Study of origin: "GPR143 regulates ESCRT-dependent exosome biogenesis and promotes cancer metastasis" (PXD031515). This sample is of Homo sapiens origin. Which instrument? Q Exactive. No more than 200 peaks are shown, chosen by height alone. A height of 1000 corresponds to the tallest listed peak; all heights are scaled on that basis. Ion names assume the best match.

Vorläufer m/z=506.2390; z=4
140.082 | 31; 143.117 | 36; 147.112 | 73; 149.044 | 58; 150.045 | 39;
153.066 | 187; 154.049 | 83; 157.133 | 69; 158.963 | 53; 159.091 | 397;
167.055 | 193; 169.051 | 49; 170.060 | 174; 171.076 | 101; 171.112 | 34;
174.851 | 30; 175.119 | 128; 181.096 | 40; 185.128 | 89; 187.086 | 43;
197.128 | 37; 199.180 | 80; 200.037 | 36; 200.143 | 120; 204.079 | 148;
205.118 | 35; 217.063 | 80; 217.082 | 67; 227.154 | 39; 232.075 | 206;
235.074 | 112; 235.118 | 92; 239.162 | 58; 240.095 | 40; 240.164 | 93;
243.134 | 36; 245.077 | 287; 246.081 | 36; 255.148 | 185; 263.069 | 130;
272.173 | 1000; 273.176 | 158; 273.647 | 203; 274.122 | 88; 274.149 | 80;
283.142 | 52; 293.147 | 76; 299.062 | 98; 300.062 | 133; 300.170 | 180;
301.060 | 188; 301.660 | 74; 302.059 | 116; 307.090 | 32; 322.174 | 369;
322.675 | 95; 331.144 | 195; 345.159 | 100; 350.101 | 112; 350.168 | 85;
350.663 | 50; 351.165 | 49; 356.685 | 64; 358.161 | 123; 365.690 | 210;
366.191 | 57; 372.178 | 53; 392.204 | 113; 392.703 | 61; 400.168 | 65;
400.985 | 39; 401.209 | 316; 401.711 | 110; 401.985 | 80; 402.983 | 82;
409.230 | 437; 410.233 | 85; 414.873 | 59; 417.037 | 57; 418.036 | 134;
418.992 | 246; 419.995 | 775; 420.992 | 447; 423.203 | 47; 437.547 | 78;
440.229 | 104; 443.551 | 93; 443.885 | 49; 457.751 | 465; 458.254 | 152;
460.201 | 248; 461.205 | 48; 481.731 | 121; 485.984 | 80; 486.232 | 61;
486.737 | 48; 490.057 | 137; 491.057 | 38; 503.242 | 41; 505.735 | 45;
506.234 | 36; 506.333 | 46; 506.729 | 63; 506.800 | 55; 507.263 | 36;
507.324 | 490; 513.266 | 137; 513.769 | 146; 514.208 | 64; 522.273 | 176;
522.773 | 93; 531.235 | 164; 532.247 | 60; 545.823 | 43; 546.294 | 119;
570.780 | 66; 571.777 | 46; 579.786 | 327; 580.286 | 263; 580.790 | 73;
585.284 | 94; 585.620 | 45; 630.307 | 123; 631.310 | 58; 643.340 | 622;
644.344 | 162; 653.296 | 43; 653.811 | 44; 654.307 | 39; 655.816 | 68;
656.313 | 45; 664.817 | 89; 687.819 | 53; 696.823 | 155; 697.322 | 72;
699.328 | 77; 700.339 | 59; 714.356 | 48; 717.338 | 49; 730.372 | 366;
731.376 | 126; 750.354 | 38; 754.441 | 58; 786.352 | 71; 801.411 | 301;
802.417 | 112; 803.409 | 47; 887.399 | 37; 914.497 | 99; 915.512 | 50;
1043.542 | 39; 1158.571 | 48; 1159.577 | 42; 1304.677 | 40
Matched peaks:
175.119  y1
272.173  y2
409.230  y3
205.118  y3 2+
546.294  y4
273.647  y4 2+
643.340  y5
322.174  y5 2+
730.372  y6
365.690  y6 2+
801.411  y7
401.209  y7 2+
914.497  y8
457.751  y8 2+
1043.542  y9
522.273  y9 2+
1158.571  y10
579.786  y10 2+
696.823  y12 2+
300.170  b2
460.201  b3
531.235  b4
630.307  b5
717.338  b6
255.148  y2-NH3
392.204  y3-NH3
356.685  y6-H2O 2+
513.266  y9-H2O 2+
570.780  y10-H2O 2+
664.817  y12-CH4SO 2+
687.819  y12-H2O 2+
699.328  b6-H2O
503.242  a4
506.234  prec 4+
143.117  internal AV-CO
157.133  internal LA-CO
171.112  internal AV
185.128  internal LA
204.079  internal C(+57.02)A-CO
217.063  internal SM(+15.99)-H2O
217.082  internal DE-CO
232.075  internal C(+57.02)A
235.074  internal SM(+15.99)
235.118  internal PH
243.134  internal EL
245.077  internal DE
263.069  internal M(+15.99)D
274.122  internal LC(+57.02)
331.144  internal C(+57.02)AV
345.159  internal LC(+57.02)A
350.101  internal SM(+15.99)D
358.161  internal DEL
372.178  internal PHH
159.091  imm W
246.081  internal DE isotope
273.176  y2 isotope
274.149  y4 2+ isotope
322.675  y5 2+ isotope
366.191  y6 2+ isotope
401.711  y7 2+ isotope
410.233  y3 isotope
458.254  y8 2+ isotope
461.205  b3 isotope
513.769  y9-H2O 2+ isotope
522.773  y9 2+ isotope
532.247  b4 isotope
580.286  y10 2+ isotope
580.790  y10 2+ 2nd isotope
631.310  b5 isotope
644.344  y5 isotope
697.322  y12 2+ isotope
700.339  b6-H2O isotope
731.376  y6 isotope
802.417  y7 isotope
803.409  y7 2nd isotope
915.512  y8 isotope
1159.577  y10 isotope
Call: WLC(+57.02)AVSM(+15.99)DELASPHHPR
Posterior probability: 99%
Molecular formula: C87H132N26O26S2
Calculated mass: 2020.9248 Da
Precursor error: +1.1 ppm
Bond coverage: 15 of 16
Taxon: Homo sapiens
Order not fixed by the main ion series: W1-L2